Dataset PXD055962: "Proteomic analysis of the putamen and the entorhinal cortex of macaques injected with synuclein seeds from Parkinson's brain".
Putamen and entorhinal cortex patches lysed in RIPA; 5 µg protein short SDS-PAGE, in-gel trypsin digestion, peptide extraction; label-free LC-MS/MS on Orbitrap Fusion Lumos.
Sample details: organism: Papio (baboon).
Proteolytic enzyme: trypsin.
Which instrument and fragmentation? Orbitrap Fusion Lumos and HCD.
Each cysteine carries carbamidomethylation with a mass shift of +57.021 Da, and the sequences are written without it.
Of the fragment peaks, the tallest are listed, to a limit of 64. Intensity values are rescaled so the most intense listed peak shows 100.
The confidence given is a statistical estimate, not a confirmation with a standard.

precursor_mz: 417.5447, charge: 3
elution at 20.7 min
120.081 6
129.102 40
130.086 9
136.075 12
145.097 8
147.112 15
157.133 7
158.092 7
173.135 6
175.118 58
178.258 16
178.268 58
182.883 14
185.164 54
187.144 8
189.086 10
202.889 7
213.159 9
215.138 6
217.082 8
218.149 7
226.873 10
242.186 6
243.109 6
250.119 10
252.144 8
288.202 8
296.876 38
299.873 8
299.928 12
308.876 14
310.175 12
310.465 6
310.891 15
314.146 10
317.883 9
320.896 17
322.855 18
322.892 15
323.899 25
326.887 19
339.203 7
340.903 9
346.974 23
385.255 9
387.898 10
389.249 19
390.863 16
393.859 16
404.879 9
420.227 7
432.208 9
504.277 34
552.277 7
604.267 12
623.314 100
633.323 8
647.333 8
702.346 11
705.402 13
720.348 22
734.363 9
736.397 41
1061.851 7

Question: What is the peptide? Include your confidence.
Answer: SKDTVSEDTIR 99%

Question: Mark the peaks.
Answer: y1-17 at 158.092; y1 at 175.118; y2 at 288.202; y3 at 389.249; b4 at 432.208; y4 at 504.277; y5 at 633.323; y6-18 at 702.346; y6 at 720.348

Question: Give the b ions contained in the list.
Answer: b4.

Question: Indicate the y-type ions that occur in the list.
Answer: y1, y2, y3, y4, y5 and y6.

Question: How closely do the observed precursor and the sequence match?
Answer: Theoretical m/z 417.5456; mass error -2.2 ppm.

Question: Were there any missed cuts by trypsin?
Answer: Uncut after K2; total 1.